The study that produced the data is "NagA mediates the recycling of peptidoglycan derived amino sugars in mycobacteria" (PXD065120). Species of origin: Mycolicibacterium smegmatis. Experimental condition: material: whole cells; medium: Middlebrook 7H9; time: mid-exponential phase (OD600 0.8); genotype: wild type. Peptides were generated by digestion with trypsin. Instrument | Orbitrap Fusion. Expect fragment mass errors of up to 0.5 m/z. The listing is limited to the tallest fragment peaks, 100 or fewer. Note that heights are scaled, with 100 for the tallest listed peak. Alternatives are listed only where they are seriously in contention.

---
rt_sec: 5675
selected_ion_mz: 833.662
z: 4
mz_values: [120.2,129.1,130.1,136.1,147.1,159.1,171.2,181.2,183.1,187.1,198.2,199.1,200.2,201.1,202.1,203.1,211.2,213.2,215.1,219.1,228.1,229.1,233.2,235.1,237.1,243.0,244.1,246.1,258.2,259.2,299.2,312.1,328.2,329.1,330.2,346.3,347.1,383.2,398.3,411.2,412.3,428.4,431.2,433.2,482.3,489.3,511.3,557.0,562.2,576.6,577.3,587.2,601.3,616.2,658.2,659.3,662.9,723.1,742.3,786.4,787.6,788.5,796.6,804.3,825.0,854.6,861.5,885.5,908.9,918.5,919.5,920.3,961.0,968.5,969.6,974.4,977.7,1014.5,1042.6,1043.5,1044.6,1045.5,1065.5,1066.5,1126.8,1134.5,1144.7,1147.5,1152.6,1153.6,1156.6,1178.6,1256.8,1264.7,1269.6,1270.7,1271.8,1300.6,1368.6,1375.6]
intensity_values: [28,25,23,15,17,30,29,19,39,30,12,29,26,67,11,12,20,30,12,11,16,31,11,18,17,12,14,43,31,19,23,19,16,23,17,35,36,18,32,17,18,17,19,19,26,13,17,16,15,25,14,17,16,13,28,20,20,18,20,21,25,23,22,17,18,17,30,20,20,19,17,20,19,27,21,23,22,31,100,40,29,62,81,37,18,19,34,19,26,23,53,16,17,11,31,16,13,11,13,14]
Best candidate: MNTLDFVDQASLRDDIPTFSPGDTVNVHVK, 90%
PTMs: none | Elemental formula: C145H227N39O49S | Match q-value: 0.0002
Interpreted peaks: 147.1 = y1 +K | 383.2 = y3 +HV | 482.3 = y4 +V | 968.5 = y9 | 1065.5 = y10 +P | 1152.6 = y11 +S | 347.1 = b3 +MNT | 861.5 = b15++ | 1368.6 = b25++ | 129.1 = y1-H2O | 329.1 = b3-H2O | 228.1 = b2-H2O or y2-H2O | 229.1 = b2-NH3 or y2-NH3 | 246.1 = y2 or b2 | 804.3 = b7-NH3 or b14++ | 120.2 = imm(F) | 969.6 = y9 isotope | 1066.5 = y10 isotope | 1153.6 = y11 isotope